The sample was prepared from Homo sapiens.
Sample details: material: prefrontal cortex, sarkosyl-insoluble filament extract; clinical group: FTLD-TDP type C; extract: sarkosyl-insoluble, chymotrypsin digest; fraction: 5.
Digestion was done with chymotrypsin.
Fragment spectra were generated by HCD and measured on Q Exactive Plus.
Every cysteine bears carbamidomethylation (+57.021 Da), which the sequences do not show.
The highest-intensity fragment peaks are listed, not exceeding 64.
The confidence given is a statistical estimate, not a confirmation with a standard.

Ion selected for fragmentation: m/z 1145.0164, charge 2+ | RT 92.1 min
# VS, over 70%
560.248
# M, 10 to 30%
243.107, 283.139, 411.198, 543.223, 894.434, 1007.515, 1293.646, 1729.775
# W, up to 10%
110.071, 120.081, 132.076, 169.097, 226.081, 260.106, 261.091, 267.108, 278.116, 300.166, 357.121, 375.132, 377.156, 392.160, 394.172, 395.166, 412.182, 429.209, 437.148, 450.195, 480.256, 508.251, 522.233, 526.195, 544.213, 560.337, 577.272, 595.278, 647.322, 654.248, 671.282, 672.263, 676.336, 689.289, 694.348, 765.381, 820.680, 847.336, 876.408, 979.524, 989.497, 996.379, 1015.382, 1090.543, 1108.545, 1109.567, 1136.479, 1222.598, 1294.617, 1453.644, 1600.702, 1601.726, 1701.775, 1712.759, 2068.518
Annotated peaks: 278.12 = y2, 392.16 = y3, 560.25 = y5, 689.29 = y6, 996.38 = y8, 267.11 = b2, 395.17 = b3, 508.25 = b4, 595.28 = b5, 694.35 = b6, 765.38 = b7, 894.43 = b8, 1007.52 = b9, 1108.55 = b10, 1222.60 = b11, 1293.65 = b12, 647.32 = b12++, 1729.78 = b15, 260.11 = y2-H2O, 261.09 = y2-NH3, 375.13 = y3-NH3, 543.22 = y5-NH3, 671.28 = y6-H2O, 672.26 = y6-NH3, 377.16 = b3-H2O, 577.27 = b5-H2O, 676.34 = b6-H2O, 876.41 = b8-H2O, 989.50 = b9-H2O, 1090.54 = b10-H2O, 1712.76 = b15-NH3, 480.26 = a4, 1701.78 = a15, 169.10 = int(PA), 243.11 = int(NQ), 283.14 = int(PAN), 411.20 = int(PANQ), 412.18 = int(EPAN), 437.15 = int(CFE), 110.07 = imm. H, 120.08 = imm. F
Best candidate: HEQLSVAEITNACFEPANQM
ID confidence: very high, 99%
Theoretical neutral mass: 2288.0202 Da
Cleavages seen: 15 of 19
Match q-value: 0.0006
Neutral mass: 2288.018 Da